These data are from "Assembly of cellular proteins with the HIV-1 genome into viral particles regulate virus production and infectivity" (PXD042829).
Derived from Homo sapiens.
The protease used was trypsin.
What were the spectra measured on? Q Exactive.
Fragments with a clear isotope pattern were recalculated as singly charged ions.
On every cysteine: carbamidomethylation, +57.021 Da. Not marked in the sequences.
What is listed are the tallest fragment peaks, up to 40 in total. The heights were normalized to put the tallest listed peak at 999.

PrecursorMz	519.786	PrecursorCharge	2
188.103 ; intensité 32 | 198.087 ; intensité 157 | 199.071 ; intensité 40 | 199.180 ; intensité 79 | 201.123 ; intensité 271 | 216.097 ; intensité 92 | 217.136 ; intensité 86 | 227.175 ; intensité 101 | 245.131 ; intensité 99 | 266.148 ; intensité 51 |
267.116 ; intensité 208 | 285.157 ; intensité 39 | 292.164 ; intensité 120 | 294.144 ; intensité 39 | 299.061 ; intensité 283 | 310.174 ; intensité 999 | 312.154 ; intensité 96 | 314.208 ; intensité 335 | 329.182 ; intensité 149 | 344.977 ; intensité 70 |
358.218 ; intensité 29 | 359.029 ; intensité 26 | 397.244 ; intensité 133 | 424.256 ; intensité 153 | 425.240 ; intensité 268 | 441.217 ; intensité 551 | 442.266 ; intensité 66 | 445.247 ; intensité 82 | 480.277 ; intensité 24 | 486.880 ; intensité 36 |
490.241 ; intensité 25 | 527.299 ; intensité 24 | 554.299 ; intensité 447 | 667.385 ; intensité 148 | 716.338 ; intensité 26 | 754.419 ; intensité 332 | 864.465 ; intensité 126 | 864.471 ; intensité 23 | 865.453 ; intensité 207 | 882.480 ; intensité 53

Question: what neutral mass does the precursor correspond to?
1037.557 Da [(m/z − 1.00728) × 2].

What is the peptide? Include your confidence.
- GVQSLLMYK: 99%

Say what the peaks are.
* 188.103 = internal-QS-CO
* 198.087 = internal-QS-H2O
* 199.180 = internal-LL-CO
* 201.123 = internal-SL
* 216.097 = internal-QS
* 217.136 = internal-LM-CO
* 227.175 = internal-LL
* 245.131 = internal-LM
* 285.157 = b3
* 292.164 = y2-H2O
* 310.174 = y2
* 314.208 = internal-SLL
* 329.182 = internal-QSL
* 358.218 = internal-LLM
* 441.217 = y3
* 442.266 = internal-QSLL
* 445.247 = internal-SLLM
* 554.299 = y4
* 667.385 = y5
* 754.419 = y6
* 864.465 = y7-H2O
* 865.453 = y7-NH3
* 882.480 = y7

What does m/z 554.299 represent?
m/z 554.299 represents y4, namely the last 4 residues (LMYK), charge 1+.

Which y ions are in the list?
y2, y3, y4, y5, y6 and y7.

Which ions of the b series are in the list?
b3.

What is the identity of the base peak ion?
m/z 310.174 is identified as y2, representing the last 2 residues (YK), charge 1+.